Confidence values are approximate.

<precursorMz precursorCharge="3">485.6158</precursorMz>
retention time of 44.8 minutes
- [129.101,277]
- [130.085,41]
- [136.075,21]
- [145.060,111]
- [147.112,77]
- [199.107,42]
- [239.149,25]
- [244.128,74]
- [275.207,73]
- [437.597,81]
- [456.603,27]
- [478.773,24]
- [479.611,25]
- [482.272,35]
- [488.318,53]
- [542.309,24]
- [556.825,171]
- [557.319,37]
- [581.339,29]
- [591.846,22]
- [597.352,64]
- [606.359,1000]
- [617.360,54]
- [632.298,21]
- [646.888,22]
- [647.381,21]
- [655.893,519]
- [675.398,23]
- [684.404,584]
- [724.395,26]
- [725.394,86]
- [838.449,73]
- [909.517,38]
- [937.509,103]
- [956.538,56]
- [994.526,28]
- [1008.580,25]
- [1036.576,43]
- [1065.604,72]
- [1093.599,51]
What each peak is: y1 (147.112); y2 (275.207); y4 (488.318); y5 (617.360); y8 (956.538); y8++ (478.773); y9++ (556.825); y10++ (606.359); y11++ (655.893); y11+++ (437.597); y12++ (684.404); y12+++ (456.603); b2 (145.060); b3 (244.128); b7 (725.394); y1-H2O (129.101); y1-NH3 (130.085); y10-H2O++ (597.352); y11-H2O++ (646.888); y11-NH3++ (647.381); y12-H2O++ (675.398); b5-NH3 (482.272); prec-H2O+++ (479.611)
Hits: {"SGVVRPEIENVKK": "99%"}
Formula: C63H111N19O20; Precursor error: +0.2 ppm; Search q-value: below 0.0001; From protein: NADPH-dependent glutamate synthase (gltA, A0ABV1DFQ2); Protein positions: 189-201; Organism: Enterocloster hominis; Measured neutral mass: 1453.826 Da; Stretches of unproven order: P6-E7, N10-V11

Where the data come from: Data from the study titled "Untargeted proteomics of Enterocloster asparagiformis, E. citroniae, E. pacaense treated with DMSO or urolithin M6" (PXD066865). Experimental condition: material: cell lysate; treatment: vehicle (DMSO); time: 4 h. Digestion: trypsin. The experiment used Orbitrap Fusion as its mass spectrometer.